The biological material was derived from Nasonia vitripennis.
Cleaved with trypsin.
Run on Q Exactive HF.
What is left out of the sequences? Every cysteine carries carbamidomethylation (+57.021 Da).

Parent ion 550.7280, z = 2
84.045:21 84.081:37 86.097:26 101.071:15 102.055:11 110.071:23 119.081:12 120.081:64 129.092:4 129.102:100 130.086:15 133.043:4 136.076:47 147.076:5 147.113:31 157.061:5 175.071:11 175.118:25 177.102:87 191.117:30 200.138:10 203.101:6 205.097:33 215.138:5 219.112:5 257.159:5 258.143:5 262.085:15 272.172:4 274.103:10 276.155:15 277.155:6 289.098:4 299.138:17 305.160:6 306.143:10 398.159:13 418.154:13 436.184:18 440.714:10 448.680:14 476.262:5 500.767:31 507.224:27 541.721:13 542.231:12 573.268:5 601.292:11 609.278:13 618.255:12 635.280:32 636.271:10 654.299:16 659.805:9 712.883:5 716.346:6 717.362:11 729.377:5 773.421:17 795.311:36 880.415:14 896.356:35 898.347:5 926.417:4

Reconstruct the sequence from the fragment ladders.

Neutral precursor mass: 1099.441 Da, from m/z 550.7280 at charge 2+.

From a start of water plus a proton (19.018), the y ions read from the C-terminal end:
y1 147.113: +128.095 = K
y2 276.155: +129.042 = E
y3 436.184: +160.029 = C(+57.02)
y4 507.224: +71.040 = A
y5 635.280: +128.056 = Q
y6 795.311: +160.031 = C(+57.02)
y7 896.356: +101.045 = T
Subtract the last y ion from the whole peptide (MH+): 204.09 = a gap (could be F + G, in either order)

From a start of one proton (1.007), the b ions read from the N-terminal end:
b2 205.097: +204.090 = a gap (could be F + G, in either order)
b3 306.143: +101.046 = T

Together the steps give [204.090 Da]TCQACEK, with each open stretch written as its mass.

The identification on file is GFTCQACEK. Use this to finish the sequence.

GF accounts for the 204.090 gap (calc. 204.090).
Calculated mass 1099.443 Da; observed 1099.441 Da.

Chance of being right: 0.99
Peak assignments: {"129.102": "y1-H2O", "177.102": "a2", "120.081": "F immonium", "84.081": "K-NH3 immonium", "795.311": "y6", "896.356": "y7", "205.097": "b2", "635.280": "y5", "147.113": "y1", "507.224": "y4", "84.045": "E-H2O immonium", "436.184": "y3", "101.071": "Q immonium", "276.155": "y2", "130.086": "y1-NH3", "262.085": "int. TC", "448.680": "y7^2", "398.159": "y6^2", "541.721": "prec-H2O^2", "618.255": "y5-NH3", "102.055": "E immonium", "306.143": "b3", "258.143": "y2-H2O", "133.043": "C(cam) immonium", "289.098": "int. CQ"}